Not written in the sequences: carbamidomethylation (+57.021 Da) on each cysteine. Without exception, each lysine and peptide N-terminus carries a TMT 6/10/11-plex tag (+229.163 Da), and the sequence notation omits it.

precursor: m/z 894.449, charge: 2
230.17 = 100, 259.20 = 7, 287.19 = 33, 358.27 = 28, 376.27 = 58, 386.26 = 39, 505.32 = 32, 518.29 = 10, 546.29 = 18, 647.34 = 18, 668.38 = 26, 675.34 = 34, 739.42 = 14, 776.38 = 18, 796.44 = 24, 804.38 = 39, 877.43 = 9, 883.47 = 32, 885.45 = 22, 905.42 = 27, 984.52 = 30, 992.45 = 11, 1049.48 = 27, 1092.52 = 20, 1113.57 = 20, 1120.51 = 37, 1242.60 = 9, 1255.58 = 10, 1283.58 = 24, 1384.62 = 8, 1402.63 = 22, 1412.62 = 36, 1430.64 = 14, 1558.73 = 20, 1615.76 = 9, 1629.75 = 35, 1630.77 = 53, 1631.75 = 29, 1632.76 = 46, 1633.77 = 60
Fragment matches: 376.27 = y1+ +K | 505.32 = y2+ +E | 668.38 = y3+ +Y | 739.42 = y4+ +A | 796.44 = y5+ +G | 883.47 = y6+ +S | 984.52 = y7+ +T | 1113.57 = y8+ +E | 1242.60 = y9+ +E | 1402.63 = y10+ +C | 287.19 = b1+ +G | 386.26 = b2+ +V | 546.29 = b3+ +C | 675.34 = b4+ +E | 804.38 = b5+ +E | 905.42 = b6+ +T | 992.45 = b7+ +S | 1049.48 = b8+ +G | 1120.51 = b9+ +A | 1283.58 = b10+ +Y | 1412.62 = b11+ +E | 1384.62 = y10-H2O+ | 259.20 = a1+ | 358.27 = a2+ | 518.29 = a3+ | 647.34 = a4+ | 776.38 = a5+ | 877.43 = a6+ | 1092.52 = a9+ | 1255.58 = a10+ | 885.45 = precursor-H2O++ | 230.17 = cleaved tag
Call: GVCEETSGAYEK [99%]
Modifications: only the fixed ones
Share of listed intensity explained: 76%
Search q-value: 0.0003
Taxon: Homo sapiens
Stretches of unproven order: none

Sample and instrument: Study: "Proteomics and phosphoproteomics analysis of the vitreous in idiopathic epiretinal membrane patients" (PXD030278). The analysed material came from Homo sapiens. The sample: material: vitreous humor. The sample was digested using trypsin. The instrument in this experiment was Orbitrap Exploris 480; ions were fragmented by HCD.